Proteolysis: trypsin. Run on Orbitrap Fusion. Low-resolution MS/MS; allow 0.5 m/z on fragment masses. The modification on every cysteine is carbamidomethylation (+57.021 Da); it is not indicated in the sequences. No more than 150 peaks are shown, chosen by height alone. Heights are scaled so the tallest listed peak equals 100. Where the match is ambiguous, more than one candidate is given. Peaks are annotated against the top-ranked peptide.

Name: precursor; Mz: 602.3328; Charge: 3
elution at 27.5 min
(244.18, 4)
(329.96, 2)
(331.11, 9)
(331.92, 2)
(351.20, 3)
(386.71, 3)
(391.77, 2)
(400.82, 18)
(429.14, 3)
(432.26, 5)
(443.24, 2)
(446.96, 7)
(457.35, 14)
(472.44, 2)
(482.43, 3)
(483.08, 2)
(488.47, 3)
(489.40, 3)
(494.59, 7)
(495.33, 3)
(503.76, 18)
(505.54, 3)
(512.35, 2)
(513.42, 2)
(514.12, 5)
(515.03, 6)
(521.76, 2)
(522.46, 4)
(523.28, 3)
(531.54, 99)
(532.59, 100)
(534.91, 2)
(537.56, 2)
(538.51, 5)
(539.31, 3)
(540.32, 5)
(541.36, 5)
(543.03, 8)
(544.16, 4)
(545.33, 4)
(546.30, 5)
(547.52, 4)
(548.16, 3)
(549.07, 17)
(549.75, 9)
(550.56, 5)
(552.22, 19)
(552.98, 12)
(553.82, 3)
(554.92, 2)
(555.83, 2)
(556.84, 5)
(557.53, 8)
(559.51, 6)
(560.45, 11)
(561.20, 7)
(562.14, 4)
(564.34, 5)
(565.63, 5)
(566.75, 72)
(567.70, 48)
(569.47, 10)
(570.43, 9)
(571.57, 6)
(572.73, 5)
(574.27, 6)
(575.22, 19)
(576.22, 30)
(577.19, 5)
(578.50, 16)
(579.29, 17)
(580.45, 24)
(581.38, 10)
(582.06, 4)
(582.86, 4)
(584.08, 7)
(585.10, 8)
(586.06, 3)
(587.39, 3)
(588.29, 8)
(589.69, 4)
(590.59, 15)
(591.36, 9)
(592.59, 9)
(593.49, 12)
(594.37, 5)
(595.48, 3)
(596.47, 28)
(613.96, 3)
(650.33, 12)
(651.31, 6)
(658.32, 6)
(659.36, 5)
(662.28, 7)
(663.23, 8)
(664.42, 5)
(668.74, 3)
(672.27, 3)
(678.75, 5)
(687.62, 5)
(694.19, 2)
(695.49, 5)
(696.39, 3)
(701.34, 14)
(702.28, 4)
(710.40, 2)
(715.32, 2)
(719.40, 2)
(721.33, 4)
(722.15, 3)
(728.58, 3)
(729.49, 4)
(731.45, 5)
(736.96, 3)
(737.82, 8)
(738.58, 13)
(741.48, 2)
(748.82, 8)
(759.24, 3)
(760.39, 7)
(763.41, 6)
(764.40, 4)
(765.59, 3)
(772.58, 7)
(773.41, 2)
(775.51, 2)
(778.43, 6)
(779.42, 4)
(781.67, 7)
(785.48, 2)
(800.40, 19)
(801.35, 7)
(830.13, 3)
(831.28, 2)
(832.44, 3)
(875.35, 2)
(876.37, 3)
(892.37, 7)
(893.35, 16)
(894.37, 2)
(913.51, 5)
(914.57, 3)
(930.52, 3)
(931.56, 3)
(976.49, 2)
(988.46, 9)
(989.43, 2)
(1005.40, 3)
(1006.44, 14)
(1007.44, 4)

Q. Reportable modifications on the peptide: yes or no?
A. No.

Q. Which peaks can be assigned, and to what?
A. 244.18 y2, 331.11 y3, 579.29 y5, 650.33 y6, 721.33 y7, 778.43 y8, 503.76 y10++, 588.29 b5, 701.34 b6, 800.40 b7, 400.82 b7++, 913.51 b8, 457.35 b8++, 543.03 b10++, 578.50 b11++, 737.82 b14++, 569.47 b11-H2O++, 596.47 precursor-H2O+++, 651.31 y6 isotope, 702.28 b6 isotope, 722.15 y7 isotope, 801.35 b7 isotope, 914.57 b8 isotope

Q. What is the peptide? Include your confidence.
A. KTETQIVINGAAFTSPK (0.99)

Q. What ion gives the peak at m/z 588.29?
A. Identity of m/z 588.29: b5 - the first 5 residues (KTETQ), charge 1+.

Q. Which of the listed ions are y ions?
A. y2, y3, y5, y6, y7, y8 and y10.